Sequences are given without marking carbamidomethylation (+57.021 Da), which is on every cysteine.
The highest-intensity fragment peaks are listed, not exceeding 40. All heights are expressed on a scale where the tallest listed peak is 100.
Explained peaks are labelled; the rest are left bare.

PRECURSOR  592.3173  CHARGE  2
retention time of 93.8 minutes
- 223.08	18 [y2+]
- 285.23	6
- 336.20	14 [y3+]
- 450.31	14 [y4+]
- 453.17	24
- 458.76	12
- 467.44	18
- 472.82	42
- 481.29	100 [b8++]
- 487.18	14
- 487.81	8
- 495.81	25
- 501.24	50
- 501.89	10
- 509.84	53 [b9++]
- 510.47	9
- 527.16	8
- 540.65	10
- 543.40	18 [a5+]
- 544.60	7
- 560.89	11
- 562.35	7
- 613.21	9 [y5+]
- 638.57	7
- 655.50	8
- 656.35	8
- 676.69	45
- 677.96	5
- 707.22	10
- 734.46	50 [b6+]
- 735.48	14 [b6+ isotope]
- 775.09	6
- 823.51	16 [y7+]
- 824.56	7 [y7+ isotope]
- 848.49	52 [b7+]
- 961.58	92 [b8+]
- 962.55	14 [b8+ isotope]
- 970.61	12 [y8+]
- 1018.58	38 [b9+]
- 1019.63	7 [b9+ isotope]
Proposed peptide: GRFPLYNLGF, confident
Modified residues: none; Formula: C58H82N14O13; Error: +1.2 ppm; Matched intensity: 60%; Bond coverage: 7 of 9; Organism: Homo sapiens; Precursor neutral mass: 1182.620 Da; Cleavage: one end was not made by the enzyme

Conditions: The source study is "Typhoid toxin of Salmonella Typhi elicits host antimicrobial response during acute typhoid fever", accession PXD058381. Species of origin: Homo sapiens. Sample conditions: material: blood plasma, immunodepleted of 14 abundant proteins. Proteins were subjected to digestion with trypsin. The measurements used LTQ Orbitrap Elite as the mass spectrometer and CID for fragmentation. Expect fragment mass errors of up to 0.5 m/z.